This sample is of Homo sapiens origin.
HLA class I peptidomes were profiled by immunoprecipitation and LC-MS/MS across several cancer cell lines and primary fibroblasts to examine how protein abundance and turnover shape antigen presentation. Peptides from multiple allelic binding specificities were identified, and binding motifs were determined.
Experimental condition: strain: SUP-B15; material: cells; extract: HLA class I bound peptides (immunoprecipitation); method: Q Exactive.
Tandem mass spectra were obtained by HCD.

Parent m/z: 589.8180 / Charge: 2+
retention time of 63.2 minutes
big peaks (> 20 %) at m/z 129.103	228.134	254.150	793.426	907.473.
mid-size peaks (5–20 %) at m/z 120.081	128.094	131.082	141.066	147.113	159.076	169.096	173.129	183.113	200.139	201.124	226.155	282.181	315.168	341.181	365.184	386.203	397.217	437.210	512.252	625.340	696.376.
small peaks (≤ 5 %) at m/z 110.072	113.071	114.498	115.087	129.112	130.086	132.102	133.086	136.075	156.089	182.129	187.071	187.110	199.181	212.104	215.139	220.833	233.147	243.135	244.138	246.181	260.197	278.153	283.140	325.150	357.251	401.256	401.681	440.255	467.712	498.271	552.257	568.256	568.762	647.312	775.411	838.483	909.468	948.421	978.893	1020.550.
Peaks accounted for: y1 147.113 | y2 278.153 | y3 365.184 | y4 512.252 | y5 625.340 | y6 696.376 | y7 793.426 | y7^2+ 397.217 | y8 907.473 | y9 1020.550 | b2 159.076 | b4 386.203 | y1-H2O 129.103 | y1-NH3 130.086 | y7-H2O 775.411 | b2-H2O 141.066 | b3-H2O 254.150 | a2 131.082 | int(PA) 169.096 | int(SL-CO) 173.129 | int(SL-H2O) 183.113 | int(LN-CO) 200.139 | int(SL) 201.124 | int(NP) 212.104 | int(LN) 228.134 | int(PAL) 282.181 | int(NPA) 283.140 | int(SLN) 315.168 | F immonium 120.081
Top hit: ASLNPALFSMK
How sure: confident, 99%
PTMs: none; Elemental formula: C53H87N13O15S; Monoisotopic mass: 1177.6165 Da; Share of listed intensity explained: 75%; Bonds covered: 9 of 10; Protein: Bromodomain adjacent to zinc finger domain protein 2A (BAZ2A, Q9UIF9); Position in protein: 1162-1172; Species: Homo sapiens; Precursor neutral mass: 1177.621 Da; Residues the ladder does not order: A1-S2